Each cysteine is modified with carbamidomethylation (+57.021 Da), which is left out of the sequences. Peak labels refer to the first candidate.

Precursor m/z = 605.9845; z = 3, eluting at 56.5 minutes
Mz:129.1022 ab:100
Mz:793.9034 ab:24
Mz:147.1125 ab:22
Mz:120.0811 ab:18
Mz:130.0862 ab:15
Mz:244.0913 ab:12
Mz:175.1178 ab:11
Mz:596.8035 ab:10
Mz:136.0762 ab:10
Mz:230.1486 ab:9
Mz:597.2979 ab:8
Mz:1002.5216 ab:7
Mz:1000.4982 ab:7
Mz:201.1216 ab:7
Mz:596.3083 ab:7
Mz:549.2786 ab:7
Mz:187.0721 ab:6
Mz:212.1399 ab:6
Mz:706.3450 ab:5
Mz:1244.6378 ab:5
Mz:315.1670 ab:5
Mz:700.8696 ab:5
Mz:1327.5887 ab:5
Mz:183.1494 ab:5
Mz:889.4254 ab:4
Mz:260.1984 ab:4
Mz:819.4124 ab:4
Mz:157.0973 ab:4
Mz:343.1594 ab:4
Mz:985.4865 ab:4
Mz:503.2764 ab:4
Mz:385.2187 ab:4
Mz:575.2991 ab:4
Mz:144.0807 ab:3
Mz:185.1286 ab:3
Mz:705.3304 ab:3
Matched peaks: [(147.1125, "y1+ +K"), (260.1984, "y2+ +I"), (503.2764, "y4+ +EN"), (889.4254, "y7+ +DRD"), (1002.5216, "y8+ +L"), (1244.6378, "y10+ +EI"), (700.8696, "y12++ +GV"), (793.9034, "y14++ +GE"), (230.1486, "b2+ +TK"), (129.1022, "y1-H2O+"), (130.0862, "y1-NH3+"), (985.4865, "y8-NH3+"), (212.1399, "b2-H2O+"), (244.0913, "internal-GEG"), (315.1670, "internal-KGE"), (343.1594, "internal-GEGV"), (385.2187, "internal-LDR")]
Top hit: TKGEGVEILDRDENIK
Match probability: 99%
Close rivals: -
Theoretical neutral mass: 1814.9374 Da
Precursor error: -3.2 ppm
Cleavages seen: 8 of 15
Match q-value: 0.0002
Protein match: PPFIA binding protein 1 (Ppfibp1, A0A8I6ATF2)
Residues: 291-306
Organism: Rattus norvegicus
Precursor neutral mass: 1814.932 Da

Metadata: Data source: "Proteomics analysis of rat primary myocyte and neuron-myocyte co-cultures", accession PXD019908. In terms of species, the sample is from Rattus norvegicus. For digestion, trypsin was used. What were the spectra measured on? Q Exactive.